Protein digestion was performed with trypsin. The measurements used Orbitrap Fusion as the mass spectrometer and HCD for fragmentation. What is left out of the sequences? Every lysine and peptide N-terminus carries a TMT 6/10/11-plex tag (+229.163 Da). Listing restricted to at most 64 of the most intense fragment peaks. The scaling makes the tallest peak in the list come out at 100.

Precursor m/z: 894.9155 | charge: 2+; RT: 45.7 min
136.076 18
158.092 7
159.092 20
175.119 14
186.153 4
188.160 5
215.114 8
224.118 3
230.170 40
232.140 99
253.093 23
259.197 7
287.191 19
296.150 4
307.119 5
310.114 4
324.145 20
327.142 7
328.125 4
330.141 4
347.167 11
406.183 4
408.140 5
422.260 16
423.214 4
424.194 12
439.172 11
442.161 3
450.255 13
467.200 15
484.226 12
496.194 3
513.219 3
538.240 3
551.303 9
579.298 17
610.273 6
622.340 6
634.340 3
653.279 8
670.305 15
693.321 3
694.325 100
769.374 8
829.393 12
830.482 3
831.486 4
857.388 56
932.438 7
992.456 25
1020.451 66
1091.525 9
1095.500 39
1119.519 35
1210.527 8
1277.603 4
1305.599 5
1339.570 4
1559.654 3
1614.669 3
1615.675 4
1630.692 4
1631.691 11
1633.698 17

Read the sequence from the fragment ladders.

The neutral mass is 1787.816 Da for the 2+ precursor at m/z 894.9155.

In the y series, reading runs from the C-terminus and begins at water plus a proton (19.018):
y1 175.119: +156.101 = R
y2 232.140: +57.021 = G
y3 347.167: +115.027 = D
y4 484.226: +137.059 = H
y5 670.305: +186.079 = W
y6 769.374: +99.069 = V
y7 932.438: +163.064 = Y
y8 1095.500: +163.062 = Y
y9 1210.527: +115.027 = D
y10 1339.570: +129.043 = E
Last y ion to whole peptide (MH+): 449.25 = a gap that could be G + Y, after taking off the terminal +229.16

For the b series, read from the N-terminus and start from a proton (1.007):
b1 287.191: +286.184 = G with the terminal +229.16
b2 450.255: +163.064 = Y
b3 579.298: +129.043 = E
b4 694.325: +115.027 = D
b5 857.388: +163.063 = Y
b6 1020.451: +163.063 = Y
b7 1119.519: +99.068 = V
b8 1305.599: +186.080 = W

With a calculated mass of 1787.811 Da, GYEDYYVWHDGR is the matched peptide.

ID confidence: confident
Explained peaks:
imm Y 136.076
y(1)-NH3 158.092
imm W 159.092
y(1) 175.119
y(2)-NH3 215.114
tag ion 230.170
y(2) 232.140
int. HD 253.093
a(1) 259.197
b(1) 287.191
int. WH-CO 296.150
int. HDG 310.114
int. WH 324.145
y(3)-NH3 330.141
y(3) 347.167
int. YED 408.140
a(2) 422.260
int. VWH 423.214
int. WHD 439.172
int. DYY 442.161
b(2) 450.255
y(4)-NH3 467.200
y(4) 484.226
int. WHDG 496.194
int. VWHD 538.240
a(3) 551.303
b(3) 579.298
y(5)-NH3 653.279
y(5) 670.305
b(4) 694.325
y(6) 769.374
a(5) 829.393
b(5) 857.388
y(7) 932.438
a(6) 992.456
b(6) 1020.451
a(7) 1091.525
y(8) 1095.500
b(7) 1119.519
y(9) 1210.527
a(8) 1277.603
b(8) 1305.599
y(10) 1339.570